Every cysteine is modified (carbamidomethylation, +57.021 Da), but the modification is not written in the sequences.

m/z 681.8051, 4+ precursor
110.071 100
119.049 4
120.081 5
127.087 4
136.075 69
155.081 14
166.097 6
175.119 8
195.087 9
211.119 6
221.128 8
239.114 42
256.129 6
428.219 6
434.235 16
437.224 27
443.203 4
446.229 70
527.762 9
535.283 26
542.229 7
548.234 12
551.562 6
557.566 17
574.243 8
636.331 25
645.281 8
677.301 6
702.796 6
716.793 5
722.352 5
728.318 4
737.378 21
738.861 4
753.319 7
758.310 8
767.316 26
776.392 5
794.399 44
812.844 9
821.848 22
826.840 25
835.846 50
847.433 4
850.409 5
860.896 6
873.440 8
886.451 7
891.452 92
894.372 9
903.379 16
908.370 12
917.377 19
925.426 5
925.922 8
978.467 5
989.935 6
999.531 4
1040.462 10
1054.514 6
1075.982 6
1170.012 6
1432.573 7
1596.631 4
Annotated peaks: 175.119 -> y1 +R; 434.235 -> y4 +GTT; 535.283 -> y5 +T; 636.331 -> y6 +T; 737.378 -> y7 +T; 794.399 -> y8 +G; 891.452 -> y9 +P; 446.229 -> y9^2+; 1054.514 -> y10 +Y; 527.762 -> y10^2+; 738.861 -> y13^2+ +REH; 860.896 -> y15^2+ +ED; 925.426 -> y16^2+ +E; 989.935 -> y17^2+ +E; 1040.462 -> y18^2+ +T; 1075.982 -> y19^2+ +A; 1170.012 -> y21^2+ +GM; 239.114 -> b2 +HT; 443.203 -> b4 +FG; 574.243 -> b5 +M; 645.281 -> b6 +A; 702.796 -> b12^2+; 767.316 -> b13^2+ +E; 835.846 -> b14^2+ +H; 557.566 -> b14^3+; 917.377 -> b15^2+ +Y; 776.392 -> y8-H2O; 873.440 -> y9-H2O; 437.224 -> y9-H2O^2+; 728.318 -> b7-H2O; 758.310 -> b13-H2O^2+; 826.840 -> b14-H2O^2+; 908.370 -> b15-H2O^2+; 211.119 -> a2; 677.301 -> precursor-H2O^4+; 127.087 -> internal PG-CO; 155.081 -> internal PG; 256.129 -> internal PGT; 110.071 -> immonium H; 120.081 -> immonium F; 136.075 -> immonium Y; 925.922 -> y16^2+ isotope
Sequences that fit:
1) HTFGMATEEEDREHYPGTTTGTTR	near certain
Mods: none
Formula: C113H170N34O43S
Precursor error: +1.1 ppm
Share of listed intensity explained: 83%
Backbone bonds with an ion: 19 of 23
Source protein: BnaA01g28600D protein (BnaA01g28600D, A0A078G593)
Protein positions: 191-214
Order taken from the database: H1-T2, E10-D11, G21-T23

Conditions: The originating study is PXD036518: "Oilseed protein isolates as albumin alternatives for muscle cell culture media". Sample conditions: organism: Brassica napus; material: rapeseed protein isolate; extract: alkaline extraction, acid precipitation, soluble at pH 7.2, ultrafiltration 3 kDa. Proteins were cut into peptides with trypsin. The measurements used Orbitrap Exploris 480 as the mass spectrometer and HCD for fragmentation.